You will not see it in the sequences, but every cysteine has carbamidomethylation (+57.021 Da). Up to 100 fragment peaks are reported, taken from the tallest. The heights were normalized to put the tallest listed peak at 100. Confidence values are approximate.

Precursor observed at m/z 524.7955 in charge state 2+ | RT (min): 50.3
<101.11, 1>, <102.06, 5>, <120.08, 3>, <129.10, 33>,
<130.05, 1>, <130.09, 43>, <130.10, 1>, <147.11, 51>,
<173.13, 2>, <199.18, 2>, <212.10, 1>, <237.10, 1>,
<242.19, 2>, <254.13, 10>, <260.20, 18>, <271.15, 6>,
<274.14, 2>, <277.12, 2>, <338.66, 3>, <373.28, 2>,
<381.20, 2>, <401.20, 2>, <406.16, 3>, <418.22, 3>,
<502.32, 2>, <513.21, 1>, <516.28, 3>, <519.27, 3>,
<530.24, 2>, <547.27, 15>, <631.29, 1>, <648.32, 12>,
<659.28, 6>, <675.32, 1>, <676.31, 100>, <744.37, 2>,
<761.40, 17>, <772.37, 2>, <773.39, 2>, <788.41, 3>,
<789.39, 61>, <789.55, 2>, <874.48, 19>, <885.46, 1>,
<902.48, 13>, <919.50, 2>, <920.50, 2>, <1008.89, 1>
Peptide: NRFEEIIK
Confidence: 99%
Mods: none
Chemical formula: C47H77N13O14
Monoisotopic mass: 1047.5713 Da
Mass error: +4.9 ppm
Intensity explained: 94%
Cleavages seen: 6 of 7
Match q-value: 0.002
Protein match: Elongation factor 1-alpha 1 (TEF1, P0CY35)
Protein positions: 163-170
Species: Candida albicans
Neutral mass: 1047.576 Da
Fragment ions: 676.31 b5, 789.39 b6, 147.11 y1, 130.09 y1-NH3, 129.10 y1-H2O, 874.48 a7, 260.20 y2, 761.40 a6, 547.27 b4, 902.48 b7, 648.32 a5, 254.13 b2-NH3, 659.28 b5-NH3, 271.15 b2, 102.06 immonium E, 338.66 b5 2+, 519.27 a4, 120.08 immonium F, 418.22 b3, 406.16 int. FEE, 516.28 p-NH3 2+, 242.19 y2-H2O, 772.37 b6-NH3, 274.14 b4 2+, 373.28 y3, 530.24 b4-NH3, 401.20 b3-NH3, 277.12 int. FE, 502.32 y4, 101.11 immonium K, 885.46 b7-NH3

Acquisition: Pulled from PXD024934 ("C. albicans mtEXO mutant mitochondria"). organism=Candida albicans. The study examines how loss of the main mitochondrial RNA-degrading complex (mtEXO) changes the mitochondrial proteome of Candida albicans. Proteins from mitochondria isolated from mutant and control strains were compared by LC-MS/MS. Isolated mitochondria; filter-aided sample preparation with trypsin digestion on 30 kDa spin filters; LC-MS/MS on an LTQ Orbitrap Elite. Sample conditions: material: isolated mitochondria; extract: FASP trypsin digest. The digest was prepared with trypsin. These are HCD spectra acquired on LTQ Orbitrap Elite.